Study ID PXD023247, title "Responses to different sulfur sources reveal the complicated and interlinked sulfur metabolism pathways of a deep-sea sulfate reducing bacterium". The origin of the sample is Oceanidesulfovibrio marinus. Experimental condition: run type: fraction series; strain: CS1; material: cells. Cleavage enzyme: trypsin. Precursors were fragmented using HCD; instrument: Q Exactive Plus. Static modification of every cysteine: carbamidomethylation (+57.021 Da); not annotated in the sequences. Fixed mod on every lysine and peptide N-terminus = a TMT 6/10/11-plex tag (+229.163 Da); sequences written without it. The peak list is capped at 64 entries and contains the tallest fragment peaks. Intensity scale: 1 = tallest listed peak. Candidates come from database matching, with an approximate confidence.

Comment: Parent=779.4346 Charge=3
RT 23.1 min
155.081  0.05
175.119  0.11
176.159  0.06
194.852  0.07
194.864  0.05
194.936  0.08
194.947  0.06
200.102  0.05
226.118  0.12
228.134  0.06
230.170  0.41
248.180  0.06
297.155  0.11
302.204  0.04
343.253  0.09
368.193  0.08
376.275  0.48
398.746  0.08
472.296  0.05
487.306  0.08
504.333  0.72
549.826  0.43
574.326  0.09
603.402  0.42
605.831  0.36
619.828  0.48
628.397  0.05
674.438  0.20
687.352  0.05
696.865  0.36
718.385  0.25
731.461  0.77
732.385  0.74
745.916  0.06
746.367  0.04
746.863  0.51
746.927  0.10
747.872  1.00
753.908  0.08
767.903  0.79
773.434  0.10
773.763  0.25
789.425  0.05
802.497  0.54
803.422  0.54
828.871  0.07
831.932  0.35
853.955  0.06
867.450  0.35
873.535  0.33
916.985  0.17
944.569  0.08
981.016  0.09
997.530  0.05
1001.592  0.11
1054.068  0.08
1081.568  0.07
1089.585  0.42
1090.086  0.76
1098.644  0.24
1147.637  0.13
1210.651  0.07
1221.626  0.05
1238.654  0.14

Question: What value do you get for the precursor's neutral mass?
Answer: Multiplying (m/z − 1.00728) by 3 gives a neutral mass of 2335.282 Da.

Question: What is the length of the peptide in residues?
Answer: 20 residues long.

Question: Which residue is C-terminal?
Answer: Lysine, written K.

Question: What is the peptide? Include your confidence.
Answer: IERPAPAGGCPGAAAGAVQK
Estimated probability: 99%

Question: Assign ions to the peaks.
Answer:
mz,ion
376.28,y1
504.33,y2
603.40,y3
302.20,y3^2
674.44,y4
731.46,y5
802.50,y6
873.54,y7
944.57,y8
1001.59,y9
1098.64,y10
549.83,y10^2
997.53,y19^2
343.25,b1
472.30,b2
628.40,b3
398.75,b5^2
1238.65,b10
619.83,b10^2
696.87,b12^2
732.39,b13^2
767.90,b14^2
803.42,b15^2
831.93,b16^2
867.45,b17^2
916.99,b18^2
981.02,b19^2
487.31,y2-NH3
1221.63,b10-NH3
1210.65,a10
773.43,precursor-H2O^3
773.76,precursor-NH3^3
155.08,internal-PG
200.10,internal-GAA
226.12,internal-PAG
228.13,internal-VQ
297.16,internal-APAG
368.19,internal-PGAAA
230.17,cleaved tag